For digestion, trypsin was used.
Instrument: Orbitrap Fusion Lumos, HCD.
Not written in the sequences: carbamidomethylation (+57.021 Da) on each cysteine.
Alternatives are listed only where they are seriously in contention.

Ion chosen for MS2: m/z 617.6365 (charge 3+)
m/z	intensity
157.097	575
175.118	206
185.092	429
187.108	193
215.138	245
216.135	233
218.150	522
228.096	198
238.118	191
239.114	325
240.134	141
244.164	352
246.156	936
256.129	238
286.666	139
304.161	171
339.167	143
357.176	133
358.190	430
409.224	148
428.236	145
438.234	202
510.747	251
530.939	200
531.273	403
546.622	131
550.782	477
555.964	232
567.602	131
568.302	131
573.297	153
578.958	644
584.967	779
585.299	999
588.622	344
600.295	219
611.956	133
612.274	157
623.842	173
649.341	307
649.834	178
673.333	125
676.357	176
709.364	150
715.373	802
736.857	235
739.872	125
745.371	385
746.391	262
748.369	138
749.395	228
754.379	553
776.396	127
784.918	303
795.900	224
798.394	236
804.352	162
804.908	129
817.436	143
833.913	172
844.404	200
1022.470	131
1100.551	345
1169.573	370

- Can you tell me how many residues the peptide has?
  18 residues in total.

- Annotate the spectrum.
  y_2 218.150
y_5 531.273
y_7 746.391
y_8 817.436
y_8^2 409.224
y_11 1100.551
y_11^2 550.782
y_15^2 798.394
y_16^2 833.913
y_17^3 588.622
b_2 185.092
b_3 256.129
b_4 357.176
y_6-H2O 600.295
y_12-H3PO4 1169.573
y_12-H3PO4^2 585.299
y_13-H3PO4^2 649.341
y_15-H3PO4^2 749.395
y_16-H3PO4^2 784.918
b_3-H2O 238.118
b_4-H2O 339.167
b_5-H2O 438.234
b_12-H3PO4^2 568.302
a_2 157.097
precursor-H3PO4^3 584.967
precursor-NH3^3 611.956
internal-KS 216.135

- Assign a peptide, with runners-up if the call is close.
  SPATVKS(+79.97)PGEAKSPSEAK (near certain)